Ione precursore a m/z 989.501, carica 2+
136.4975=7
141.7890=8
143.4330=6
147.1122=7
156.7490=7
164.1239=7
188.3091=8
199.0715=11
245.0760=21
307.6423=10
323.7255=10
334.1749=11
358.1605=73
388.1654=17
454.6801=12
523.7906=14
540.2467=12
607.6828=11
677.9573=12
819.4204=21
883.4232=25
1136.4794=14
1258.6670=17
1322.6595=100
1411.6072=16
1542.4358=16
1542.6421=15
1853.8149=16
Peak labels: 147.1122 y1, 883.4232 y7, 1322.6595 y12, 245.0760 b2, 358.1605 b3, 819.4204 y7-CH4SO, 1258.6670 y12-CH4SO
Peptide candidates:
1) EDLIGQPLAGTPTM[+15.9949]LDYK	90%
Molecular formula: C87H140N20O30S
Calculated monoisotopic mass: 1976.9765 Da
Share of listed intensity explained: 52%
Bond coverage: 5 of 17
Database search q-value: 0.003
Observed mass: 1976.987 Da
Order not fixed by the main ion series: E1-D2, I4-Q6, P7-T11, P12-Y17

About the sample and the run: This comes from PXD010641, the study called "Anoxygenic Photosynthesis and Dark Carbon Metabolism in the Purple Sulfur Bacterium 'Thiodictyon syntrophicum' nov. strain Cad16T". Source organism: Candidatus Thiodictyon syntrophicum str. Cad16. Recorded for this sample: strain: Cad16T; genome: GCA_002813775.1; material: cells from in situ dialysis bag culture; medium: autotrophic Pfennig's medium II; setting: Lake Cadagno chemocline, in situ. Enzyme used for proteolysis: trypsin. Instrument: Q Exactive (fragmentation by HCD).